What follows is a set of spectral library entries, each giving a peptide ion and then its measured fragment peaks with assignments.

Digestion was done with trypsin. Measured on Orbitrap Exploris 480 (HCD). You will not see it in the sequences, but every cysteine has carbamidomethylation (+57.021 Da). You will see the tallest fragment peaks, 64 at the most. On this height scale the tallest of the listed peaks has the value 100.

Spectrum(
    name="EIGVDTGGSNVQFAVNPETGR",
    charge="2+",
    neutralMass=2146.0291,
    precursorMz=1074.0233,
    mz=[129.1010,157.0965,175.1183,197.1277,215.1375,217.0816,225.1218,232.1390,243.1339,254.1505,272.1240,282.1442,300.1535,303.1756,333.1848,353.2159,371.2268,381.2106,415.1906,496.2375,499.2166,514.2534,516.2355,542.2561,559.2789,597.2871,613.2562,631.2677,636.2949,656.2930,673.3211,688.2905,711.3341,772.3877,774.3850,783.3609,843.4238,845.4169,930.4228,990.4944,993.4730,1011.4673,1029.4888,1056.5250,1057.5071,1101.5120,1102.5504,1118.5486,1217.6222,1286.6111,1331.6658,1418.7002,1419.6711,1420.6957,1475.7089,1477.7411,1532.7369,1534.7610,1633.7842,1635.8102,1731.8044,1748.8191,1749.8011,1904.9226],
    intensity=[18,4,13,9,24,6,11,15,9,7,9,8,26,7,21,19,7,13,4,5,4,4,5,6,100,7,4,7,4,10,83,4,4,32,4,4,53,4,4,49,6,10,6,8,5,10,5,60,19,4,17,15,10,5,19,6,32,9,20,8,5,33,30,4],
    label=["int. GV-CO","int. GV","y1","","a2","int. DT","b2-H2O","y2","b2","","int. GVD","b3-H2O","b3","","y3","","","b4-H2O","","b5-H2O","","b5","","y5-NH3","y5","b6-H2O","","","","y6-NH3","y6","","b8-H2O","y7","","","y8","","b10","y9","","b11-H2O","b11","","","y10-NH3","","y10","y11","b13-H2O","y12","y13","","","y14","","y15","","y16","","y17-NH3","y17","","y19"]
)
P(correct): 99%

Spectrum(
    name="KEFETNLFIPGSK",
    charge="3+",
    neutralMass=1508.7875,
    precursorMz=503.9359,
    mz=[110.0703,118.0854,120.0797,129.1011,130.0851,132.1006,136.0745,141.1006,143.1167,147.1115,149.0435,155.0804,157.1323,159.0907,166.0851,169.0956,171.1114,173.1274,175.1178,183.1476,185.1637,187.1065,187.1422,194.6119,197.1268,199.1792,200.1375,201.1216,211.1432,215.1375,227.1730,228.1328,233.1629,234.1414,242.1480,243.1328,261.1577,274.1168,291.1648,299.0597,302.1514,317.2171,340.1847,370.2067,373.1877,388.2162,501.2990,597.4042,617.3669,648.3735,650.3582,707.4140,728.3925,732.3091,746.3979,749.3398,779.3947,788.4056,789.4061,807.5424,836.4449,859.4806,862.4192,893.4653],
    intensity=[12,5,100,36,9,9,23,4,18,18,7,8,7,7,4,7,15,6,13,8,5,5,7,4,4,12,6,16,6,6,5,4,39,5,4,6,12,4,7,11,8,5,6,4,5,49,9,4,11,8,5,6,5,4,41,9,10,4,7,7,4,10,5,20],
    label=["","","imm. F","y1-H2O","y1-NH3","","","","","y1","","","","","","","","","","","","","","y4++","","","","","","","","","","y2","y5-H2O++","","","","y3","","","","","y4-H2O","","y4","y5","","","","","","","b6-NH3","","b6","","","","","","","b7",""]
)
P(correct): 99%

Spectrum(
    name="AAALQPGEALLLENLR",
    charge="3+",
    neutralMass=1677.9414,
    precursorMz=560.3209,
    mz=[110.0706,115.0860,120.0799,129.1010,130.0856,132.1010,136.0746,143.0806,143.1172,147.1118,155.0805,157.1324,159.0904,166.0849,169.0959,171.1479,173.1277,175.1208,185.0911,185.1271,185.1638,186.1234,187.1070,197.1279,199.1788,200.1389,201.1220,203.1016,214.1170,215.1391,216.0964,227.1746,228.1326,229.1533,231.1694,242.1479,263.1378,284.1218,298.1746,327.2013,355.1585,402.2440,440.2479,455.2568,468.2426,494.5273,522.2136,523.2846,524.2855,531.2876,541.2899,542.3004,644.3698,667.8695,672.7614,738.3846,741.2869,756.4256,757.4505,809.4083,870.5402,871.5316,941.5723,1224.6853],
    intensity=[44,23,100,31,11,43,38,30,10,12,10,22,31,9,14,29,12,19,11,20,10,12,10,11,22,10,13,18,42,25,28,11,11,19,10,11,13,19,11,14,18,19,12,13,14,22,10,10,12,52,16,16,95,10,15,12,19,10,59,20,18,9,15,9],
    label=["","a2","","","","","","b2","","","","","","","","","","y1","","","","a3","","","","","","","b3","","","","","","","","","int. PGE","","b4","int. PGEA","y3","","b5","int. PGEAL","","","","","y4","","","y5","y12-H2O++","","b8","","","y6","b9","y7","","y8","y11"]
)
P(correct): 99%

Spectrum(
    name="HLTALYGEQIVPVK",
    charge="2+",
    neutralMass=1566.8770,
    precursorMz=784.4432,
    mz=[110.0704,120.0648,120.0800,129.1013,130.0855,136.0746,138.0651,143.1169,147.1117,159.0908,169.1324,173.0913,173.1276,175.1179,178.1334,185.1633,187.0702,197.1273,199.1791,201.1216,207.1118,215.1385,223.1538,226.1173,227.1737,243.1440,246.1804,251.1486,271.1389,272.1705,284.1224,290.1575,343.2317,352.1965,419.2657,423.2344,442.3010,536.3167,699.3762,709.3765,740.4769,756.4017,763.3589,775.3947,837.5240,876.4334,878.4724,885.4329,935.4855,966.5789,1013.5092,1014.0392,1032.5680,1063.0753,1095.6086,1126.5807,1207.6508,1216.6920,1224.6522,1225.6476,1317.7299,1352.7104,1463.7281,1480.7662],
    intensity=[78,8,21,63,15,36,8,8,44,12,24,10,8,27,8,11,9,27,91,10,13,10,80,17,55,15,8,100,8,8,10,10,85,9,37,13,16,15,14,9,23,10,9,9,77,14,10,13,12,14,43,15,13,19,16,20,9,8,18,25,38,18,8,16],
    label=["imm. H","","","y1-H2O","y1-NH3","imm. Y","","","y1","","int. VP-CO","int. TA","","","","","int. GE","int. VP","","","","int. LT","a2","","","","y2","b2","","","","","y3","b3","","b4","y4","b5","b6","","","b7","","","","","","b8","","","b9","","y9","","","b10","b11-H2O","y11","","b11","y12","","",""]
)
P(correct): 99%